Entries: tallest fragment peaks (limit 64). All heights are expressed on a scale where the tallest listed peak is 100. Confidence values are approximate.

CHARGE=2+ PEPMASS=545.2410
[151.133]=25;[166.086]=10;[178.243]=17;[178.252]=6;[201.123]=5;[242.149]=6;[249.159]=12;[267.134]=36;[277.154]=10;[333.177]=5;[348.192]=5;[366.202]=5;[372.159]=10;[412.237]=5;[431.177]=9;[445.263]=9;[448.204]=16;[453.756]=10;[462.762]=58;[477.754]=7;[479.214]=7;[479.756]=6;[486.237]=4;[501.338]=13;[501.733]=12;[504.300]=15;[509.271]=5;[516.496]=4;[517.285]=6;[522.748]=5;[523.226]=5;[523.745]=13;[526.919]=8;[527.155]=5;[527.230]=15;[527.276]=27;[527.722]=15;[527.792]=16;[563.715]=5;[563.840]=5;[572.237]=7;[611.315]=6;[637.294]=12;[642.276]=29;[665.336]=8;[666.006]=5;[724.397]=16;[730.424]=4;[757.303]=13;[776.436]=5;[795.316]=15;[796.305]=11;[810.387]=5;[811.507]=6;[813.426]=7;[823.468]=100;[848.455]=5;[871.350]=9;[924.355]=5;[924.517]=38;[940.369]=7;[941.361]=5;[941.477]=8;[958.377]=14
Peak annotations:
| m/z | ion |
|---|---|
| 333.177 | y3 |
| 448.204 | y4 |
| 277.154 | b2 |
| 479.214 | b4 |
| 642.276 | b5 |
| 757.303 | b6 |
| 871.350 | b7 |
| 958.377 | b8 |
| 201.123 | y2-H2O |
| 431.177 | y4-NH3 |
| 795.316 | y7-H2O |
| 796.305 | y7-NH3 |
| 940.369 | b8-H2O |
| 941.361 | b8-NH3 |
| 249.159 | a2 |
Candidates, best first:
#1 YLSDYDNSL [99%]
Modified residues: none | Elemental formula: C48H68N10O19 | Theoretical neutral mass: 1088.4662 Da | Error: +1.1 ppm | Share of listed intensity explained: 21% | Bond coverage: 6 of 8 | Protein match: Intermembrane lipid transfer protein VPS13A (VPS13A, Q96RL7) | Location: 224-232 | Residues whose order the peaks leave open: Y1-L2, S3-D4
Likely co-fragmented peptide: RPVEEIVTF/2 at m/z 545.30, with y1 166.086, y2 267.134, y3 366.202, b5 611.315, b6 724.397, b7 823.468, b8 924.517

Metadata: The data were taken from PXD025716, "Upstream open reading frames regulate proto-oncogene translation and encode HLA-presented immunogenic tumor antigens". Sample: Homo sapiens. Sample details: material: CD34-enriched hematopoietic progenitor cells from mobilized blood; clinical group: benign (no hematological malignancy); extract: HLA class I peptides (W6/32 immunoaffinity); method: nano-LC-MS/MS, Orbitrap Fusion Lumos, CID, positive. Enzyme: none (no digestion step). The fragments were produced by CID.